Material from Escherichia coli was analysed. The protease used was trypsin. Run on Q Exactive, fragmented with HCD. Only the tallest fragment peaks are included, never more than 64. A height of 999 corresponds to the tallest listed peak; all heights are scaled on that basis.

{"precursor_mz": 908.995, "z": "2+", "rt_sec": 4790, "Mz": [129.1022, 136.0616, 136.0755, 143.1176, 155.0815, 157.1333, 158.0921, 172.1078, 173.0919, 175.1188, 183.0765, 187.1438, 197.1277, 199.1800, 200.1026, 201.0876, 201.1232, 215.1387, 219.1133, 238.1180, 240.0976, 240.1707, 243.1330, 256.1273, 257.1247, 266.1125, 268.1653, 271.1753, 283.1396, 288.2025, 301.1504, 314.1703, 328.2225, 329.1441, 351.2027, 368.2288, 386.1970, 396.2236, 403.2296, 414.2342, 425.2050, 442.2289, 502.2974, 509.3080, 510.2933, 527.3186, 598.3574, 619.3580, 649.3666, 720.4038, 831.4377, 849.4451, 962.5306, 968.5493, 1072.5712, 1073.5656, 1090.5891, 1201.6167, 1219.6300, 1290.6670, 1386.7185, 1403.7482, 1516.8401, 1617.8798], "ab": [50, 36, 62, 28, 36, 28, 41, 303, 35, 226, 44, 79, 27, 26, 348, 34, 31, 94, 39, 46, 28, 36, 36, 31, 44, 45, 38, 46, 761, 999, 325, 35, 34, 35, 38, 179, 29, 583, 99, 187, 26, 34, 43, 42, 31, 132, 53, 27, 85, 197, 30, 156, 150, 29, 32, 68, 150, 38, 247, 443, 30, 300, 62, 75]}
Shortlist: {"(cam)-AATILAEQLEAFVDLR": "low, 60%", "something unlisted": "low, 40%"}
Peak assignments:
mz,ion
155.08,int. AT-18
158.09,y_1-17
172.11,a_2
173.09,int. AT
175.12,y_1
183.08,int. AE-18
187.14,int. TI-28
197.13,int. TI-18
200.10,b_2
201.09,int. AE
215.14,int. TI
219.11,int. AF
243.13,int. LE
271.18,y_2-17
283.14,b_3-18
288.20,y_2
301.15,b_3
314.17,int. LAE
328.22,int. TIL
329.14,int. AEQ
396.22,b_4-18
403.23,y_3
414.23,b_4
442.23,int. LAEQ
502.30,y_4
509.31,b_5-18
527.32,b_5
598.36,b_6
649.37,y_5
720.40,y_6
831.44,y_7-18
849.45,y_7
962.53,y_8
968.55,b_9
1072.57,y_9-18
1073.57,y_9-17
1090.59,y_9
1201.62,y_10-18
1219.63,y_10
1290.67,y_11
1386.72,y_12-17
1403.75,y_12
1516.84,y_13
1617.88,y_14